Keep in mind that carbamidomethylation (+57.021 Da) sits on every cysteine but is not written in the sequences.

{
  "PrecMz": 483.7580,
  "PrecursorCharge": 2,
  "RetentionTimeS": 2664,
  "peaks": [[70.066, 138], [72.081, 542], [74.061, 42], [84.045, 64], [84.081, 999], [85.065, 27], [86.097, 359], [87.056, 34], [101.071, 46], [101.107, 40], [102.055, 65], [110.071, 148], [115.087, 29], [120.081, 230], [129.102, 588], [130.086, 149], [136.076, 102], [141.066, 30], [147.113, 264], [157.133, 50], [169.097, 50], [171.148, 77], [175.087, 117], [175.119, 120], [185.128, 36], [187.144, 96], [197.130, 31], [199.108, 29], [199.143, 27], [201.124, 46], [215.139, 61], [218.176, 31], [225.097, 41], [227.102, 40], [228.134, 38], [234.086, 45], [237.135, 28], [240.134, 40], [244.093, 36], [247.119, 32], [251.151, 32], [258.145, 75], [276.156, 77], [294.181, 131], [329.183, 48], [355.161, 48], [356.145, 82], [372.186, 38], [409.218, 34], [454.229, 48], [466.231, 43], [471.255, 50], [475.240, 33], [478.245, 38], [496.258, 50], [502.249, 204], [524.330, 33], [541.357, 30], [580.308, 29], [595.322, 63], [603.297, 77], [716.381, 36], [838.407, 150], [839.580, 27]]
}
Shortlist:
1. KGADVW[Oxidation]FK: 0.90
Formula: C46H67N11O12
Calculated mass: 965.4971 Da
Share of listed intensity explained: 56%
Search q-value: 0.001
Protein match: Protein S100-A8 (S100A8, P05109)
Taxon: Homo sapiens
Neutral mass: 965.501 Da
Residues whose order the peaks leave open: G2-D4
Peak assignments: 147.113 y1, 294.181 y2, 496.258 y3, 595.322 y4, 838.407 y7, 372.186 b4, 471.255 b5, 129.102 y1-H2O, 130.086 y1-NH3, 478.245 y3-H2O, 169.097 b2-NH3, 240.134 b3-NH3, 355.161 b4-NH3, 454.229 b5-NH3, 101.107 a1, 475.240 prec-NH3(2+), 244.093 int. GAD, 72.081 immonium V, 84.081 immonium K-NH3, 120.081 immonium F

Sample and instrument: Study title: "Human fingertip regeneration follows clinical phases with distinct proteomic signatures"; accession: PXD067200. Organism(s): Homo sapiens. Cleavage enzyme: trypsin. Recorded on Q Exactive HF.